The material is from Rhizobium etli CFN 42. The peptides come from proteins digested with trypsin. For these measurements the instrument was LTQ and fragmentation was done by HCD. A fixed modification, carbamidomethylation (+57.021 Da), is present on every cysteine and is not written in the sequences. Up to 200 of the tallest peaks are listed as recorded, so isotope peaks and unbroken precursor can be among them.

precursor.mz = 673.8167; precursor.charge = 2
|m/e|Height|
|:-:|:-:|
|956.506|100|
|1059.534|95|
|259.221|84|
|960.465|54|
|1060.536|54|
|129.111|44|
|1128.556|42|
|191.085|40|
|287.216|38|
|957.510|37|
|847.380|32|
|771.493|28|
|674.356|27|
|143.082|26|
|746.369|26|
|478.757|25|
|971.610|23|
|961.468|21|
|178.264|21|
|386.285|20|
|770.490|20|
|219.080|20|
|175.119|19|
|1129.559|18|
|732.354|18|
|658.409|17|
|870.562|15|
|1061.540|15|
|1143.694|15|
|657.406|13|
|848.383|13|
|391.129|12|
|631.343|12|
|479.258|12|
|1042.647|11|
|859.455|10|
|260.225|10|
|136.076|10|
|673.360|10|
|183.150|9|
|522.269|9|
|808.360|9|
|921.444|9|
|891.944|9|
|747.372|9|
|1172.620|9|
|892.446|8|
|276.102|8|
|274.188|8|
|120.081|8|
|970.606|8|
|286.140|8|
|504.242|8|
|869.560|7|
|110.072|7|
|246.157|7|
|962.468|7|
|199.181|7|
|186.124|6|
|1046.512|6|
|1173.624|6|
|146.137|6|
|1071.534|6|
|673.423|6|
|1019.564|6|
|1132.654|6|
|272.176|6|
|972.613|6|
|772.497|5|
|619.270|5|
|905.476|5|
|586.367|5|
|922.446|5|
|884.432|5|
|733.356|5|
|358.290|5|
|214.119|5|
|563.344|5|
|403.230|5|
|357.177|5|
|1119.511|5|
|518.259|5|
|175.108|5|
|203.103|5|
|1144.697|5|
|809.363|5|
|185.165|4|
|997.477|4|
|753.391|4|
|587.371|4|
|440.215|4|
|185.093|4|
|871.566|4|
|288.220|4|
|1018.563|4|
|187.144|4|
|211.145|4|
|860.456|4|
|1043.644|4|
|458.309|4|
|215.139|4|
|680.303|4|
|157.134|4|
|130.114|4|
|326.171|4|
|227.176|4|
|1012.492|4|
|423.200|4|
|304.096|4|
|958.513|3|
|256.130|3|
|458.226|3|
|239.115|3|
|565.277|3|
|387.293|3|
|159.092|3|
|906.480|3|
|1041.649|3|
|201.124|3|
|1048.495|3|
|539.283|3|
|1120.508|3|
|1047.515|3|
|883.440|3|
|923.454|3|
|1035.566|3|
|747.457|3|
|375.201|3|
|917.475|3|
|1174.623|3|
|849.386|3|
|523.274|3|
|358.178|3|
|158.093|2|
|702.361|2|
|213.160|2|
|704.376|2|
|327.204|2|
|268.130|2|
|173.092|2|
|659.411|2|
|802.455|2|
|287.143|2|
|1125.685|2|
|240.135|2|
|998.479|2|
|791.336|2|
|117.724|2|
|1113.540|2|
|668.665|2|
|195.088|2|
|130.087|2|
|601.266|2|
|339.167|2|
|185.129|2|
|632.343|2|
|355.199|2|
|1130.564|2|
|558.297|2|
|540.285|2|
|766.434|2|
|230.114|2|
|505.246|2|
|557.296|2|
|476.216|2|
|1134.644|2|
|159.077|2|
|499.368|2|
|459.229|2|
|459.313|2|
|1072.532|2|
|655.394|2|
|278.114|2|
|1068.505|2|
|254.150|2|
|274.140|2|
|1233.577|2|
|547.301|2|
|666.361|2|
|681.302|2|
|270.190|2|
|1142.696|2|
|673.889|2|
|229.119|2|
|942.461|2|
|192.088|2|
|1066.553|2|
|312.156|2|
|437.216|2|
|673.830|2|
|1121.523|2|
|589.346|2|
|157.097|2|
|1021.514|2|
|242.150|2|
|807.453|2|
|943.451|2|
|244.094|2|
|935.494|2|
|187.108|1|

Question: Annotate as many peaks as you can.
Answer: 175.119 (y1), 274.188 (y2), 403.230 (y3), 518.259 (y4), 631.343 (y5), 746.369 (y6), 859.455 (y7), 956.506 (y8), 478.757 (y8 2+), 1071.534 (y9), 1128.556 (y10), 219.080 (b2), 276.102 (b3), 391.129 (b4), 601.266 (b6), 158.093 (y1-NH3), 191.085 (a2), 304.096 (internal MGD), 326.171 (internal DPI), 192.088 (a2 M+1), 479.258 (y8 2+ M+1), 632.343 (y5 M+1), 747.372 (y6 M+1), 860.456 (y7 M+1), 957.510 (y8 M+1), 958.513 (y8 M+2), 1072.532 (y9 M+1), 1129.559 (y10 M+1), 1130.564 (y10 M+2)

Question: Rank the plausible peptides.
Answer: SMGDPIDLDEVR - near certain, 99%

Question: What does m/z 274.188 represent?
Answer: The signal at m/z 274.188 corresponds to y2, namely the last 2 residues (VR), charge 1+.

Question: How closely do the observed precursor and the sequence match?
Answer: The m/z calculates to 673.8165, so the error is +0.3 ppm.